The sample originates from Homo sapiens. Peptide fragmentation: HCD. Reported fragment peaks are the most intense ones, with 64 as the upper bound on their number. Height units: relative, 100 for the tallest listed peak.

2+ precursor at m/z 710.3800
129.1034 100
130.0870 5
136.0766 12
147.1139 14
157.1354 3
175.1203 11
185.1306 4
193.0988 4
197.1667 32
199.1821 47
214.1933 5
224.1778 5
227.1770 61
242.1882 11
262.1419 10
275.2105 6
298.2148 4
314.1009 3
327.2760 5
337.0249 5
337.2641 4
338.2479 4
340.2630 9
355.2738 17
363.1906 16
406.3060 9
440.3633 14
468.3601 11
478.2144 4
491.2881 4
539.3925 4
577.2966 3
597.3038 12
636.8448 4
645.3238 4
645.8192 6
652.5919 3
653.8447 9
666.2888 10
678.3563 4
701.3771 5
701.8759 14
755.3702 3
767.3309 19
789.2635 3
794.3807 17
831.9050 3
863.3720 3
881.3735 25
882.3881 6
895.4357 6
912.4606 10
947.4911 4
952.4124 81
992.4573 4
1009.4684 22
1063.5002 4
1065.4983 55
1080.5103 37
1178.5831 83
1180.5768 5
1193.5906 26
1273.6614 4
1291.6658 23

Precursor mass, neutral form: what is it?
The expression (m/z − 1.00728) × 2 evaluates to 1418.745 Da.

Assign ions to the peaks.
147.11,y1
262.14,y2
363.19,y3
478.21,y4
666.29,y6
767.33,y7
881.37,y8
952.41,y9
1065.50,y10
1178.58,y11
1291.67,y12
242.19,b2
355.27,b3
468.36,b4
539.39,b5
1273.66,b12
129.10,y1-H2O
130.09,y1-NH3
863.37,y8-H2O
224.18,b2-H2O
337.26,b3-H2O
338.25,b3-NH3
214.19,a2
327.28,a3
440.36,a4
701.38,prec-H2O++
701.88,prec-NH3++
157.14,internal IA-CO
185.13,internal IA
199.18,internal IL-CO
227.18,internal IL
298.21,internal LIA
340.26,internal ILI

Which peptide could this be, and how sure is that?
  KILIANTGMDTDK - high